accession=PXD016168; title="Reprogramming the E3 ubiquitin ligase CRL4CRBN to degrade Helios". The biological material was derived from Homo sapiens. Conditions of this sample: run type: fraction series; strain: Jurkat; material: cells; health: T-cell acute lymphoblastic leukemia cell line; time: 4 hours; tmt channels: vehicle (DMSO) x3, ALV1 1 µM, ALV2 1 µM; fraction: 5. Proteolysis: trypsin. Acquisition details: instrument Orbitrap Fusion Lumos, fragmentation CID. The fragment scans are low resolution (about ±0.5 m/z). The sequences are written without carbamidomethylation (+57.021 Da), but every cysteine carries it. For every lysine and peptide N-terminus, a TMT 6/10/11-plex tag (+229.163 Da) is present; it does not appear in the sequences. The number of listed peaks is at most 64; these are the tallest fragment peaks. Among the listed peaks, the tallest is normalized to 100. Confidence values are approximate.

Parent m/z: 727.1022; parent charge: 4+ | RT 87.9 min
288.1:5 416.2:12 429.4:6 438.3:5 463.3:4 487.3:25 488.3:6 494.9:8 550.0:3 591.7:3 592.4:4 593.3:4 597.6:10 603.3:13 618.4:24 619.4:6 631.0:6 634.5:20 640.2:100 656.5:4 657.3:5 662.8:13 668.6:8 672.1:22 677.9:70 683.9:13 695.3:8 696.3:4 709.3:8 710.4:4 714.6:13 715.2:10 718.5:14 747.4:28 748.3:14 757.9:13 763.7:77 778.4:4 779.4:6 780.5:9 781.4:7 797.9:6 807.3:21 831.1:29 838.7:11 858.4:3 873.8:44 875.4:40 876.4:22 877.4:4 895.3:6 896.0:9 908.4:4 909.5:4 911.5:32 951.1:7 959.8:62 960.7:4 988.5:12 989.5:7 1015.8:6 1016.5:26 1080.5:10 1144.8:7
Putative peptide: HEISPGHDGTWNDNQLQEMAQLR
Estimated probability: 99%
PTMs: only the fixed ones; Molecular formula: C120[13C]4H190N37[15N]O41S; Mass error: +0.7 ppm; Matched intensity: 70%; Protein match: Autophagy-related protein 16-1 (ATG16L1, Q676U5); Organism: Homo sapiens; Precursor neutral mass: 2904.380 Da; Residues the ladder does not order: H1-D13
Fragment annotation: 288.1 y2, 416.2 y3, 487.3 y4, 618.4 y5, 747.4 y6, 875.4 y7, 438.3 y7²⁺, 988.5 y8, 838.7 b13²⁺, 895.3 b14²⁺, 597.6 b14³⁺, 640.2 b15³⁺, 1016.5 b16²⁺, 677.9 b16³⁺, 763.7 b18³⁺, 807.3 b19³⁺, 831.1 b20³⁺, 911.5 b22³⁺, 858.4 y7-NH3, 873.8 y14²⁺ or b21³⁺, 959.8 b15²⁺ or y16²⁺, 488.3 y4+i, 619.4 y5+i, 748.3 y6+i, 876.4 y7+i, 989.5 y8+i